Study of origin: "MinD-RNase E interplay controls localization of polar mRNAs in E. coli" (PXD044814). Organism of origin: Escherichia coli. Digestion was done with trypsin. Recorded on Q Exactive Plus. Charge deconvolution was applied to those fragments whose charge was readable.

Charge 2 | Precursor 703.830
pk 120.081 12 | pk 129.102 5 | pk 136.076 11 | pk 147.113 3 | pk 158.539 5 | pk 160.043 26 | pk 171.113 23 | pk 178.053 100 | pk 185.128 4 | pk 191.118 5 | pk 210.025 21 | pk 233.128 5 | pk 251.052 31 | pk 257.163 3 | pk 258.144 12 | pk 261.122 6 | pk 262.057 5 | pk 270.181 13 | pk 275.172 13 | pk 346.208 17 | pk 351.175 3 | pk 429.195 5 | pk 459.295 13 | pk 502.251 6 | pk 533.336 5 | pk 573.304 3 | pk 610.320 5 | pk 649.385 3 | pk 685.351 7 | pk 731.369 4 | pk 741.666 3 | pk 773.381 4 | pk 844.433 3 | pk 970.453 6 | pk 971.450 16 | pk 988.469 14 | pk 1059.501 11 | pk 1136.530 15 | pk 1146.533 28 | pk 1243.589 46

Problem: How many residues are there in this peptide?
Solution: Peptide length = 13 residues.

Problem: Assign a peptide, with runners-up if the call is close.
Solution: YPSAGSAYTYAQK 99%

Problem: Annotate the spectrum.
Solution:
- 129.102: y1-H2O
- 136.076: imm(Y)
- 147.113: y1
- 233.128: a2
- 258.144: y2-NH3
- 261.122: b2
- 275.172: y2
- 346.208: y3
- 610.320: y5
- 773.381: y6
- 970.453: y9-H2O
- 971.450: y9-NH3
- 988.469: y9
- 1059.501: y10
- 1146.533: y11
- 1243.589: y12

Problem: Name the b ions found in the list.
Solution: b2.